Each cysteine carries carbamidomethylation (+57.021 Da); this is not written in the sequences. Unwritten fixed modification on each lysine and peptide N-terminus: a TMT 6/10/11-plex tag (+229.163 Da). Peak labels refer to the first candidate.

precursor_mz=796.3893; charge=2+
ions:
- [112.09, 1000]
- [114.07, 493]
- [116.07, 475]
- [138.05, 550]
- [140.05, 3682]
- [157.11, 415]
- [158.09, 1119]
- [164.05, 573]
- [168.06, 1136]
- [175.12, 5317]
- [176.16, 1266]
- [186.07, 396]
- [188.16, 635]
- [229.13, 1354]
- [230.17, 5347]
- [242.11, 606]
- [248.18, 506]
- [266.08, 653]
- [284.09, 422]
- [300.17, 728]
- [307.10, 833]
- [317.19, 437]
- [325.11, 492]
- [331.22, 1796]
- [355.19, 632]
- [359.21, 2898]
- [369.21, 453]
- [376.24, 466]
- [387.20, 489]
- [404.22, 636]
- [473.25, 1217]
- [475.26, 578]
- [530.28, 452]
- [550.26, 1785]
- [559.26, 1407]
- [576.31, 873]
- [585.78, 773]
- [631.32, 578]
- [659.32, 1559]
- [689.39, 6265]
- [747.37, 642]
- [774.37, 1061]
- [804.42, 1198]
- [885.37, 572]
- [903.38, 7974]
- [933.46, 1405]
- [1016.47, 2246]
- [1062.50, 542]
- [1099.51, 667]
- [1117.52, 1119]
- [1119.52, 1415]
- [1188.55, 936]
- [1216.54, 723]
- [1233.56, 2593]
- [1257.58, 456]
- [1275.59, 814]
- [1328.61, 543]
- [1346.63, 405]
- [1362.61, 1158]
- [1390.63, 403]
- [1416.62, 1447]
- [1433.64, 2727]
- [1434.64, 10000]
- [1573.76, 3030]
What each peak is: immonium R-NH3 at 112.09, y1-H2O at 157.11, y1-NH3 at 158.09, y1 at 175.12, y2-NH3 at 229.13, tag ion at 230.17, y3-NH3 at 300.17, y3 at 317.19, a1 at 331.22, b1 at 359.21, y4-NH3 at 387.20, y4 at 404.22, b2 at 473.25, y5 at 475.26, b3 at 530.28, y6 at 576.31, a4 at 631.32, b4 at 659.32, y7 at 689.39, y8 at 804.42, b6-H2O at 885.37, b6 at 903.38, y9 at 933.46, b7 at 1016.47, y10 at 1062.50, b8-H2O at 1099.51, b8 at 1117.52, y11 at 1119.52, b9 at 1188.55, y12-NH3 at 1216.54, y12 at 1233.56, b10-H2O at 1257.58, b10 at 1275.59, b11-H2O at 1328.61, b11 at 1346.63
Possible peptides:
1) ENGEEDITASAAR	0.99
Formula: C61[13C]4H107N18[15N]O27; Backbone bonds with an ion: 12 of 12; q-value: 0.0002; Residues whose order the peaks leave open: none

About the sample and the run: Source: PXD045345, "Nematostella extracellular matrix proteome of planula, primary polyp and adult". Species sampled: Nematostella vectensis. Experimental condition: material: decellularized mesoglea (extracellular matrix). Peptides were generated by digestion with trypsin. Measurements were performed with Q Exactive as the instrument.